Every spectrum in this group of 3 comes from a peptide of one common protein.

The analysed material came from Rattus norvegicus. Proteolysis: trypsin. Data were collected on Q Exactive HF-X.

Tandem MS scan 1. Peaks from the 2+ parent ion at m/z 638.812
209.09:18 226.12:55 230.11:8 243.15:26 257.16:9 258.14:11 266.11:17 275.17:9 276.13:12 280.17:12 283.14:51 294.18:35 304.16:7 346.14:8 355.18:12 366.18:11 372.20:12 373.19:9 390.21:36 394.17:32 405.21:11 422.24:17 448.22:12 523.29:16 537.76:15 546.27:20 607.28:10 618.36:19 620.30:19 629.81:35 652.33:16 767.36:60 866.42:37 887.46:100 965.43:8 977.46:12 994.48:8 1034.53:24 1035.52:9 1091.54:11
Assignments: 226.12 is PQ internal; 266.11 is b3-17; 283.14 is b3; 294.18 is y2; 394.17 is b4-17; 405.21 is y3-17; 422.24 is y3; 523.29 is y4; 537.76 is y9-17(2+); 546.27 is y9(2+); 607.28 is b6-18; 629.81 is prec-18(2+); 652.33 is y5; 767.36 is y6; 866.42 is y7; 965.43 is b9-18; 977.46 is y8-17; 994.48 is y8; 1091.54 is y9
Plausible peptides:
1. QGPQVDETQFK: 0.99

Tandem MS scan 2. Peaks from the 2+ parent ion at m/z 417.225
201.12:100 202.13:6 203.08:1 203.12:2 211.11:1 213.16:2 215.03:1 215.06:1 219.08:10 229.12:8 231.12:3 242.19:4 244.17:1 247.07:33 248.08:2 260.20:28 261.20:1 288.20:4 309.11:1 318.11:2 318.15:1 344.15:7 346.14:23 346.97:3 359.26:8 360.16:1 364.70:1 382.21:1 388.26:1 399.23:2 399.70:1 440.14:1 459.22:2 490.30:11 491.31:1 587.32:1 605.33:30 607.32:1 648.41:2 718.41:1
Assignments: 201.12 is a2; 211.11 is b2-18; 213.16 is VL internal; 229.12 is b2; 260.20 is y2; 344.15 is b3; 346.14 is DMV internal; 359.26 is y3; 360.16 is LDM internal; 490.30 is y4; 587.32 is y5-18; 605.33 is y5; 718.41 is y6
Plausible peptides:
1. DLDMVLK: 0.98

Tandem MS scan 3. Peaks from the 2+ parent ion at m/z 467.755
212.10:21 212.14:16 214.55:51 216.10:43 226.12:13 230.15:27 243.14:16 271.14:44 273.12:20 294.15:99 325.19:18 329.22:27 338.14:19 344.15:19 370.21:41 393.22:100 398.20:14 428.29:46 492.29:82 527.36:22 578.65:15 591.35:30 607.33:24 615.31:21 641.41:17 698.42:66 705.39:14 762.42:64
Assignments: 212.10 is b3-18; 230.15 is y2-64; 271.14 is GNV internal; 273.12 is TGN internal; 294.15 is y2; 329.22 is y3-64; 344.15 is b4; 370.21 is GNVV internal; 393.22 is y3; 428.29 is y4-64; 492.29 is y4; 527.36 is y5-64; 591.35 is y5; 698.42 is y7-64; 705.39 is y6; 762.42 is y7
Plausible peptides:
1. ATGNVVVM[Oxidation]K: 0.99

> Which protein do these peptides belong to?
Aldehyde dehydrogenase, mitochondrial (Aldh2, P11884).

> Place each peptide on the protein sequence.
DLDMVLK (140-146), ATGNVVVMK (203-211), QGPQVDETQFK (360-370).

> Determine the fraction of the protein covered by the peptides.
Coverage: 27 of 519 residues, 5%.